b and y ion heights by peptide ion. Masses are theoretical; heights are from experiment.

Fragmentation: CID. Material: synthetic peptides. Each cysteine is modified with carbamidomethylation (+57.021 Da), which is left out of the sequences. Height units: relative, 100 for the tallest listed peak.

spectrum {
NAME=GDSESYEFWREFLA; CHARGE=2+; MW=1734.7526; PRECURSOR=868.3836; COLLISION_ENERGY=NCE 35
635.351[9] "y5"
639.226[1] "b6"
693.784[4] "b11^2"
738.843[3] "y11^2"
767.318[33] "b12^2"
768.268[4] "b7"
782.359[2] "y12^2"
821.430[7] "y6"
823.860[100] "b13^2"
839.873[11] "y13^2"
915.337[3] "b8"
968.499[5] "y7"
1097.542[4] "y8"
1101.416[6] "b9"
1257.517[6] "b10"
1260.605[2] "y9"
1347.637[2] "y10"
1386.560[4] "b11"
1533.628[7] "b12"
}

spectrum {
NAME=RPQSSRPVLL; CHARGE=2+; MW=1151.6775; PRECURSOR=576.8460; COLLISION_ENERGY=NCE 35
245.186[21] "y2"
254.161[12] "b2"
342.724[4] "y6^2"
356.696[42] "b6^2"
382.220[8] "b3"
441.307[54] "y4"
454.757[29] "b8^2"
469.252[8] "b4"
498.795[38] "y9^2"
511.299[83] "b9^2"
556.284[33] "b5"
597.408[4] "y5"
684.440[8] "y6"
712.385[29] "b6"
771.472[21] "y7"
899.531[17] "y8"
996.584[100] "y9"
}

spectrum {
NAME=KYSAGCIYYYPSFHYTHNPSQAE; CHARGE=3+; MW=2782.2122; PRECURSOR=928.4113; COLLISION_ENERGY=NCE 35
347.156[2] "y3"
531.241[19] "y5"
592.260[3] "y10^2"
635.284[3] "b10^2"
645.284[6] "y6"
665.794[1] "y11^2"
667.287[2] "b6"
757.837[18] "y13^2"
780.371[6] "b7"
782.343[5] "y7"
839.368[9] "y14^2"
869.390[12] "b14^2"
883.390[6] "y8"
943.434[6] "b8"
950.922[7] "b15^2"
1001.446[8] "b16^2"
1002.432[9] "y16^2"
1046.454[10] "y9"
1058.974[4] "y17^2"
1069.975[27] "b17^2"
1106.498[14] "b9"
1126.997[100] "b18^2"
1138.989[2] "y18^2"
1167.500[8] "y19^2"
1175.523[5] "b19^2"
1183.513[6] "y10"
1203.018[4] "y20^2"
1219.039[21] "b20^2"
1246.534[17] "y21^2"
1269.561[21] "b10"
1283.068[16] "b21^2"
1318.587[4] "b22^2"
1328.066[22] "y22^2"
1330.581[3] "y11"
1417.613[2] "y12"
1453.646[2] "b12"
1514.666[9] "y13"
1600.714[3] "b13"
1677.729[2] "y14"
}

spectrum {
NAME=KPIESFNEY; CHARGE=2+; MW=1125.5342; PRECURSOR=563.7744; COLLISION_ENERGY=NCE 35
182.081[22] "y1"
226.155[6] "b2"
311.124[6] "y2"
339.239[9] "b3"
408.716[3] "b7^2"
425.167[6] "y3"
468.282[13] "b4"
473.237[45] "b8^2"
555.314[100] "b5"
572.235[1] "y4"
659.267[6] "y5"
702.382[14] "b6"
788.310[6] "y6"
816.425[28] "b7"
901.394[3] "y7"
945.468[83] "b8"
}